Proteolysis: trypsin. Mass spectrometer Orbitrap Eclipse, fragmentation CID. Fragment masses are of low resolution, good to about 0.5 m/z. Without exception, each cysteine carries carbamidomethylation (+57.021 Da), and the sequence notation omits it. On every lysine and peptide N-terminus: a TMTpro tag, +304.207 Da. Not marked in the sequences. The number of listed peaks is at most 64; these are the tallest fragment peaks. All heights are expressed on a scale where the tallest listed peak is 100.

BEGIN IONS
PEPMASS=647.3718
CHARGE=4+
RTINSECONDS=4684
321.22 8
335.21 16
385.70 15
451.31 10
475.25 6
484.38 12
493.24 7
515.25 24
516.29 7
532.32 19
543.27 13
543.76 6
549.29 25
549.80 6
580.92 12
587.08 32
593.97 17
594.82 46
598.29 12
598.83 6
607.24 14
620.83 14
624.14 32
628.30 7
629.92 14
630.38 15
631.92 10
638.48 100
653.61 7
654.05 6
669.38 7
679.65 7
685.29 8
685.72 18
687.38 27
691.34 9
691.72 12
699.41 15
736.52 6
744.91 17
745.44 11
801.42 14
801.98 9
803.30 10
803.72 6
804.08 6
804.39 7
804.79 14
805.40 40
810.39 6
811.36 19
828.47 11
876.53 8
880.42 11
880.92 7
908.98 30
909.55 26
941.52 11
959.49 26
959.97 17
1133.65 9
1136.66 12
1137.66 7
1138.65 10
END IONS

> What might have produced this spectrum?
1. GLGHTGGTLDKLEAIPGWR (confidence 99%)

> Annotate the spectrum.
b4²⁺ 335.21
b5²⁺ 385.70
b2 475.25
b8²⁺ 493.24
y4 515.25
y4+i 516.29
b3 532.32
b9²⁺ 549.80
b12³⁺ 587.08
b10-H2O²⁺ 598.29
b10²⁺ 607.24
y5 628.30
b4 669.38
y9²⁺ 687.38
b15³⁺ 691.72
y6 699.41
y10²⁺ 744.91
y11²⁺ 801.42
y7-NH3 811.36
y7 828.47
y13²⁺ or b12²⁺ 880.42
y14²⁺ 908.98
y8 941.52
y15²⁺ 959.49

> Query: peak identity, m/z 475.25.
m/z 475.25 corresponds to b2, i.e. the first 2 residues (GL), charge 1+.